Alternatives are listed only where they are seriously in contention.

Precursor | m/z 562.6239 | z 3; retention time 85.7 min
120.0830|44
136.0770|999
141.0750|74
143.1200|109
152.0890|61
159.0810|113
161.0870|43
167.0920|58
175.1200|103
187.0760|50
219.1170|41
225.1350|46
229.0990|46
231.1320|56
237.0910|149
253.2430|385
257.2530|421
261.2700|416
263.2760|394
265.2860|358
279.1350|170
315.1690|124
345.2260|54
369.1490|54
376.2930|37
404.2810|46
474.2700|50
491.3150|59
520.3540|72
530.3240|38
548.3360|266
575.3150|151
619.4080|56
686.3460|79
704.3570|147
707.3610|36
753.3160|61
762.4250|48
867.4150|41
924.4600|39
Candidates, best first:
* (tmtpro)-VSGVDGYETEGIR 99%
Modifications: a TMTpro tag on the N-terminus
Elemental formula: C66[13C]7H117N17[15N]2O26
Calculated mass: 1684.8593 Da
Bond coverage: 10 of 12
Precursor neutral mass: 1684.850 Da
Residues whose order the peaks leave open: V4-D5, G11-I12
Ion assignments: 136.0770 immonium Y, 548.3360 b(3), 575.3150 y(5), 704.3570 y(6), 175.1200 y(1), 686.3460 y(6)-H2O, 491.3150 b(2), 345.2260 y(3), 474.2700 y(4), 762.4250 b(5), 404.2810 b(1), 867.4150 y(7), 924.4600 y(8), 530.3240 b(3)-H2O, 376.2930 a(1)

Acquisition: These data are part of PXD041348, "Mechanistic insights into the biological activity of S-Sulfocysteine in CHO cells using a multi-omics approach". The sample was sourced from Cricetulus griseus. Sample details: run type: fraction series; strain: CHO-K1 GS; material: cells; extract: tryptic peptides, high pH reversed-phase fraction; fraction: fraction 1. Digestion protease: trypsin. Measurements were performed with timsTOF Pro as the instrument.